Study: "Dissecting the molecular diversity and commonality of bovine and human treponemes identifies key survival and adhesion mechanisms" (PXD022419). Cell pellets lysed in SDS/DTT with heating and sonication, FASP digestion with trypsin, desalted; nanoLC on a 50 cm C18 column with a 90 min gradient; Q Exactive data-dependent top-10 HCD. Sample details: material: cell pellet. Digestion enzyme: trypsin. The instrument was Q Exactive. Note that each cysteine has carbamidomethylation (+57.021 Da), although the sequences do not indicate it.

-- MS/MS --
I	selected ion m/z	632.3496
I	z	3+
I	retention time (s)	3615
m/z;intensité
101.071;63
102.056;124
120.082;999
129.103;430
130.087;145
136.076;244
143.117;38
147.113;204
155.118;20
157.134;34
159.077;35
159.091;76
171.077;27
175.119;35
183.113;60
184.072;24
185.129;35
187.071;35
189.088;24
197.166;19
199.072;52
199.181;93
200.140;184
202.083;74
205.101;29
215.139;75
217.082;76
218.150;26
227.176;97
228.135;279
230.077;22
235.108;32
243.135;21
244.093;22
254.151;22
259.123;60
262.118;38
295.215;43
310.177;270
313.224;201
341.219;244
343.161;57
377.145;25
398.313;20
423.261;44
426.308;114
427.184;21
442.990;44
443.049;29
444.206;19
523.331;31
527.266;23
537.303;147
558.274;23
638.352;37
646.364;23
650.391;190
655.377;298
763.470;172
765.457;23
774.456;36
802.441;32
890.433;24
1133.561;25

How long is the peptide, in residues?
Length: 16 residues.

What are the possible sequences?
KAIINDFNSELINIYK (almost certain)

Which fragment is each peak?
147.113 (y1); 310.177 (y2); 423.261 (y3); 537.303 (y4); 650.391 (y5); 763.470 (y6); 200.140 (b2); 313.224 (b3); 426.308 (b4); 655.377 (b6); 802.441 (b7); 129.103 (y1-H2O); 130.087 (y1-NH3); 183.113 (b2-NH3); 295.215 (b3-H2O); 638.352 (b6-NH3); 558.274 (b10-NH3 2+); 398.313 (a4); 774.456 (a7); 157.134 (internal AI-CO); 184.072 (internal NS-H2O); 185.129 (internal AI); 189.088 (internal SE-CO); 199.072 (internal SE-H2O); 199.181 (internal II-CO); 202.083 (internal NS); 215.139 (internal EL-CO); 217.082 (internal SE); 227.176 (internal II); 228.135 (internal IN); 230.077 (internal ND); 243.135 (internal EL); 262.118 (internal FN); 341.219 (internal IIN); 343.161 (internal IND); 377.145 (internal NDF); 444.206 (internal NSEL); 102.056 (immonium E); 120.082 (immonium F); 136.076 (immonium Y)

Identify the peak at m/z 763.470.
Peak at m/z 763.470, assigned y6: the last 6 residues (LINIYK), charge 1+.

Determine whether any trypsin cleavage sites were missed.
1 left uncut: after K1.

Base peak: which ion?
m/z: 120.082 | Ion: immonium F | Description: the immonium ion of phenylalanine